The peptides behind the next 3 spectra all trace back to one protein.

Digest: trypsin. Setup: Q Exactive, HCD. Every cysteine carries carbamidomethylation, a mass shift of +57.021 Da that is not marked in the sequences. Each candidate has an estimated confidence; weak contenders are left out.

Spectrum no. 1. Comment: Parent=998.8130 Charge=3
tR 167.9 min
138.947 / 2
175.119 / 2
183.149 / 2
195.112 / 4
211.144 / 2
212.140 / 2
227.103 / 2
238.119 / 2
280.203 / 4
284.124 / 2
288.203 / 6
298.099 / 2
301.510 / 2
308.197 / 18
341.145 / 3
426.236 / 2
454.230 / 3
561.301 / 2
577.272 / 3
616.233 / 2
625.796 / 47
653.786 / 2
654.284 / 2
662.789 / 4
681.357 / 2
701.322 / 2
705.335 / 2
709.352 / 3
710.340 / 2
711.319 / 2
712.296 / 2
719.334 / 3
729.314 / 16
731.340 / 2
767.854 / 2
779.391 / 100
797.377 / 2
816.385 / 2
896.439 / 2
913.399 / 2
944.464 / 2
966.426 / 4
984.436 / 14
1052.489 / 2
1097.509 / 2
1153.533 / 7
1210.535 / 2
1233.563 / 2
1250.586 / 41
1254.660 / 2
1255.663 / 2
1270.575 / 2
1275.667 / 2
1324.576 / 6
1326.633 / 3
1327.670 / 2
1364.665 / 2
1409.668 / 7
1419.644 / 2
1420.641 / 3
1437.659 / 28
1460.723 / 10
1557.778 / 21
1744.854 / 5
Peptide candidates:
- CHFGNLPSAPEGGLPPLPPCSFTGSEIR (confidence 99%)
Marked peaks:
175.119 → y1
288.203 → y2
561.301 → y5
1153.533 → y10
577.272 → y10^2+
1250.586 → y11
625.796 → y11^2+
1460.723 → y13
1557.778 → y14
779.391 → y14^2+
298.099 → b2
616.233 → b5
729.314 → b6
913.399 → b8
984.436 → b9
1210.535 → b11
1324.576 → b13
662.789 → b13^2+
1437.659 → b14
719.334 → b14^2+
767.854 → b15^2+
816.385 → b16^2+
1744.854 → b17
1233.563 → y11-17
966.426 → b9-18
653.786 → b13-18^2+
654.284 → b13-17^2+
1419.644 → b14-18
1420.641 → b14-17
701.322 → a6
1409.668 → a14
183.149 → int(LP-28)
195.112 → int(PP)
211.144 → int(LP)
227.103 → int(PE)
284.124 → int(PEG)
308.197 → int(LPP)
341.145 → int(PEGG)
454.230 → int(PEGGL)

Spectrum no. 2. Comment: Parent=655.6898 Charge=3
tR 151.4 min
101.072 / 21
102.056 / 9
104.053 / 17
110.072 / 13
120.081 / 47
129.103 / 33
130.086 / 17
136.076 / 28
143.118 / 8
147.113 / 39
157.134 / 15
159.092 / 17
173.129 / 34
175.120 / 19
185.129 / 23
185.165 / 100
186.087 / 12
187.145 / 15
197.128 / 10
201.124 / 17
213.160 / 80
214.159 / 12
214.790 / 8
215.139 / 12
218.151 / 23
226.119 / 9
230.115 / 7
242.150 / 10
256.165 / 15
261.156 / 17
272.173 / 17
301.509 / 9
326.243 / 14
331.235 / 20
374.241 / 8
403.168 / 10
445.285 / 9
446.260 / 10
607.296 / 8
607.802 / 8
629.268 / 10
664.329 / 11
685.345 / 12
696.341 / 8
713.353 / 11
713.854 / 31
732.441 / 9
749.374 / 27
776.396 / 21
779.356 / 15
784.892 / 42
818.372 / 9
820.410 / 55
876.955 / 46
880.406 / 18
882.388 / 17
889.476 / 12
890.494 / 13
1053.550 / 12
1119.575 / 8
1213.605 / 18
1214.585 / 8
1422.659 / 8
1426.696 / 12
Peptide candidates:
- IVLAAAGGVCHDELLDLAK (confidence 99%)
Marked peaks:
147.113 → y1
218.151 → y2
331.235 → y3
446.260 → y4
1053.550 → y9
1213.605 → y10
607.296 → y10^2+
685.345 → y12^2+
1426.696 → y13
713.854 → y13^2+
749.374 → y14^2+
784.892 → y15^2+
820.410 → y16^2+
876.955 → y17^2+
213.160 → b2
326.243 → b3
129.103 → y1-18
130.086 → y1-17
201.124 → y2-17
185.165 → a2
157.134 → int(LA-28)
185.129 → int(LA)
186.087 → int(AGG)
256.165 → int(LAA)
102.056 → imm E
110.072 → imm H
607.802 → y10^2+ iso1

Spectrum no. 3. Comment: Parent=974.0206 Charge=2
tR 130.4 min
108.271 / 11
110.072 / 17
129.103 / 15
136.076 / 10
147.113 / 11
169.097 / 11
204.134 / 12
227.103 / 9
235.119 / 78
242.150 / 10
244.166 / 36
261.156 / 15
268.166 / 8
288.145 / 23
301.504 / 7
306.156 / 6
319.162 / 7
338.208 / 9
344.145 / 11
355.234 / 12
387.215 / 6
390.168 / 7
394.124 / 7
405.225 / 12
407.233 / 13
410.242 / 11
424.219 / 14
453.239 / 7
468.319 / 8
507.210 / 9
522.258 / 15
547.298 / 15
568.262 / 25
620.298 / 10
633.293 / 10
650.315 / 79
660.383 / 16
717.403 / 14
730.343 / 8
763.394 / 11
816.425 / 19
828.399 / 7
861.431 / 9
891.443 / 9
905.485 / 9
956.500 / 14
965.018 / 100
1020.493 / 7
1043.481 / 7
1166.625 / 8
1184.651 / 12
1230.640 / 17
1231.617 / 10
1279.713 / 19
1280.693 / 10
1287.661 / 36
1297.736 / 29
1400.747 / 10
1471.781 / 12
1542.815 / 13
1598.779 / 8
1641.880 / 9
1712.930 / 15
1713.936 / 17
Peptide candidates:
- HPAVAALGPIEQLPEYNK (confidence 99%)
Marked peaks:
147.113 → y1
261.156 → y2
424.219 → y3
650.315 → y5
763.394 → y6
1020.493 → y8
1230.640 → y10
1287.661 → y11
1400.747 → y12
1471.781 → y13
1542.815 → y14
1641.880 → y15
1712.930 → y16
905.485 → y17^2+
235.119 → b2
306.156 → b3
405.225 → b4
547.298 → b6
660.383 → b7
717.403 → b8
1184.651 → b12
1297.736 → b13
129.103 → y1-18
633.293 → y5-17
288.145 → b3-18
387.215 → b4-18
1166.625 → b12-18
1279.713 → b13-18
1280.693 → b13-17
965.018 → prec-18^2+
169.097 → int(PA)
227.103 → int(PE)
242.150 → int(QL)
268.166 → int(PAV)
355.234 → int(VAAL)
390.168 → int(PEY)
410.242 → int(PAVAA)
110.072 → imm H
136.076 → imm Y
1713.936 → y16 iso1

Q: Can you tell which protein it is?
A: Mitochondrial-processing peptidase subunit beta (PMPCB, A0A8V0XXZ6, Gallus gallus).

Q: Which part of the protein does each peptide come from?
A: IVLAAAGGVCHDELLDLAK (236-254), CHFGNLPSAPEGGLPPLPPCSFTGSEIR (255-282), HPAVAALGPIEQLPEYNK (460-477).

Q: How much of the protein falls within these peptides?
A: That is 65 of 487 residues, so 13%.